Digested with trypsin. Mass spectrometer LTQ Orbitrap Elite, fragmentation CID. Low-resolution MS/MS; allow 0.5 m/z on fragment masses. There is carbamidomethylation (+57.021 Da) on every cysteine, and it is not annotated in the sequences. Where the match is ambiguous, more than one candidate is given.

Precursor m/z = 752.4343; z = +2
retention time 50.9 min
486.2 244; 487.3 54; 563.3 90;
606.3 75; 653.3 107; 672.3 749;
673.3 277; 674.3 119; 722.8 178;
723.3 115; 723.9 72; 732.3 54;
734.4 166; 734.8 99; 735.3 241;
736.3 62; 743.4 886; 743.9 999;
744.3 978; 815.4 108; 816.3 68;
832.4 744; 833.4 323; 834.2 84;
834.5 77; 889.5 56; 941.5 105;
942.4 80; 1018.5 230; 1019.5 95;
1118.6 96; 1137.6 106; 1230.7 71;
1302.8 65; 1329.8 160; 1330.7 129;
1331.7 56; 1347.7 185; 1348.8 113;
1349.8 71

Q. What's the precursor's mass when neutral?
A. The calculation (m/z − 1.00728) × 2 returns 1502.854 Da.

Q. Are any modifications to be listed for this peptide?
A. No.

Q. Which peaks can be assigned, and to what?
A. 486.2 [y4], 672.3 [y6 +GE], 941.5 [y9 +PGD], 1137.6 [y11 +PV], 1347.7 [y13 +PL], 563.3 [b5], 832.4 [b8 +PGD], 889.5 [b9 +G], 1018.5 [b10 +E], 1230.7 [b12 +VL], 1329.8 [b13 +V], 815.4 [b8-NH3], 743.4 [precursor-H2O^2+], 744.3 [precursor-NH3^2+], 487.3 [y4 isotope], 673.3 [y6 isotope], 816.3 [b8-NH3 isotope], 833.4 [b8 isotope], 942.4 [y9 isotope], 1019.5 [b10 isotope], 1330.7 [b13 isotope], 1348.8 [y13 isotope]

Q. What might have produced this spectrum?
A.
1. RPLPVPGDGEVLVR | firm, 99%